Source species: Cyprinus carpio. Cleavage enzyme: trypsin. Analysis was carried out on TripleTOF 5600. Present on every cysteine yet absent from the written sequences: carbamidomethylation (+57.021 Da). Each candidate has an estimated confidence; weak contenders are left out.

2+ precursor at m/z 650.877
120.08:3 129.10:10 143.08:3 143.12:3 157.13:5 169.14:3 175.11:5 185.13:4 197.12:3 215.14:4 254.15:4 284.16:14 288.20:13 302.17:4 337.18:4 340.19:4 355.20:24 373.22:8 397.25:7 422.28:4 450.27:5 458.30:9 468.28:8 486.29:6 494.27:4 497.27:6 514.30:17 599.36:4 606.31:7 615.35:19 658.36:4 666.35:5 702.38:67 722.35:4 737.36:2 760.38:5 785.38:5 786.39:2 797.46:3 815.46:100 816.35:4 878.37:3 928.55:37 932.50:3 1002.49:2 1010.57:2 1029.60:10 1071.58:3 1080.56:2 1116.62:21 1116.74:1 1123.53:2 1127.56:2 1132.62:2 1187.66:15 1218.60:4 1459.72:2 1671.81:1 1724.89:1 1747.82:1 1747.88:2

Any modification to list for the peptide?
No modification to report.

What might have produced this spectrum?
IASTILSTPELR
Probability: 99%

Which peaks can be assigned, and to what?
288.20 is y2+ | 514.30 is y4+ | 615.35 is y5+ | 702.38 is y6+ | 815.46 is y7+ | 928.55 is y8+ | 1029.60 is y9+ | 1116.62 is y10+ | 1187.66 is y11+ | 185.13 is b2+ | 486.29 is b5+ | 497.27 is y4-NH3+ | 797.46 is y7-H2O+ | 254.15 is b3-H2O+ | 355.20 is b4-H2O+ | 468.28 is b5-H2O+ | 157.13 is a2+ | 458.30 is a5+ | 215.14 is int(TI) | 284.16 is int(STI-H2O) | 302.17 is int(STI) | 340.19 is int(PEL)

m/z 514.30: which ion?
The peak at m/z 514.30 is y4+: the last 4 residues (PELR), charge 1+.

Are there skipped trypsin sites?
None were missed.

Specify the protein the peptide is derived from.
Aspartate aminotransferase, mitochondrial (LOC109094318, A0A8C1GJK0), residues 389 to 400; the same sequence is also encoded elsewhere (other genes: 12).

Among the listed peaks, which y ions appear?
y2, y4, y5, y6, y7, y8, y9, y10 and y11.